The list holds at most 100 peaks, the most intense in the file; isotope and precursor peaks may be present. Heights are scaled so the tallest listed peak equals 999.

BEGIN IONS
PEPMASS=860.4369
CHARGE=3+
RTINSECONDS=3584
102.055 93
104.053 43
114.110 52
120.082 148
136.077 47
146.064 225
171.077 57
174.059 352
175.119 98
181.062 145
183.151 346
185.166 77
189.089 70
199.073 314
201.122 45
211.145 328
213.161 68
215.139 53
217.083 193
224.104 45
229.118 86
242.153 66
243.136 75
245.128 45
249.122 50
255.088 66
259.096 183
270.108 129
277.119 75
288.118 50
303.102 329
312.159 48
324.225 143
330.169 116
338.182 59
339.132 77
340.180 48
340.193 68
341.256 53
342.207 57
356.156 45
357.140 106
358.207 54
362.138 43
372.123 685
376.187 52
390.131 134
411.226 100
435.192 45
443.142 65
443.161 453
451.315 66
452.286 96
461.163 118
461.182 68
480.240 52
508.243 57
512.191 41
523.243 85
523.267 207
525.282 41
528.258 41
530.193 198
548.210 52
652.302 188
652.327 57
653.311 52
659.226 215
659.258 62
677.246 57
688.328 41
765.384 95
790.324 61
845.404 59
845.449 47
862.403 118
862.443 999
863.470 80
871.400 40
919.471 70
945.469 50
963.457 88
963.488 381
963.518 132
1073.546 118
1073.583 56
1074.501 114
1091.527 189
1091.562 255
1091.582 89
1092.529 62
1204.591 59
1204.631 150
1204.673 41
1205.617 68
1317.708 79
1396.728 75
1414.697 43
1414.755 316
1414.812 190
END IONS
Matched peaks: {"102.06": "immonium E", "104.05": "immonium M", "114.11": "reporter ion", "136.08": "immonium Y", "146.06": "a_1", "174.06": "b_1", "175.12": "y_1", "183.15": "PL-CO internal", "185.17": "LV-CO internal", "189.09": "ES-CO internal", "199.07": "ES-H2O internal", "201.12": "VE-CO internal", "211.15": "PL internal", "213.16": "LV internal", "215.14": "EL-CO internal", "217.08": "ES internal", "229.12": "VE internal", "243.14": "EL internal", "245.13": "FP internal", "249.12": "EF-CO internal", "270.11": "ESA-H2O internal", "277.12": "EF internal", "288.12": "ESA internal", "303.10": "b_2", "324.23": "PLL internal", "338.18": "y_2", "362.14": "a_3", "372.12": "b_3-H2O", "376.19": "VEF internal", "390.13": "b_3", "411.23": "PIEA internal", "435.19": "y_3-NH3", "443.16": "b_4-H2O", "452.29": "PLLQ internal", "461.16": "b_4", "523.27": "y_4", "530.19": "b_5-H2O", "548.21": "b_5", "652.30": "y_5", "653.31": "y_5 iso1", "659.23": "b_6-H2O", "677.25": "b_6", "688.33": "PIEANY internal", "765.38": "y_6", "790.32": "b_7", "845.40": "y_7-NH3", "862.44": "y_7", "871.40": "b_8-H2O", "945.47": "y_8-H2O", "963.49": "y_8", "1073.55": "y_9-H2O", "1074.50": "y_9-NH3", "1091.56": "y_9", "1204.63": "y_10", "1317.71": "y_11", "1414.76": "y_12"}
Putative peptide: [Acetyl]-MESASELVEFPLLQTPIEANYR 0.99
PTMs: acetylation on the N-terminus | Molecular formula: C115H179N27O38S | Backbone bonds with an ion: 18 of 21 | Precursor neutral mass: 2578.289 Da

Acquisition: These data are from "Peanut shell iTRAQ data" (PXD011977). The sample was taken from Arachis hypogaea. Conditions of this sample: run type: fraction series; material: shell; extract: high-pH reversed-phase peptide fraction; itraq channels: mixed treatment conditions. Proteins were proteolysed with trypsin. Spectra were acquired on TripleTOF 5600.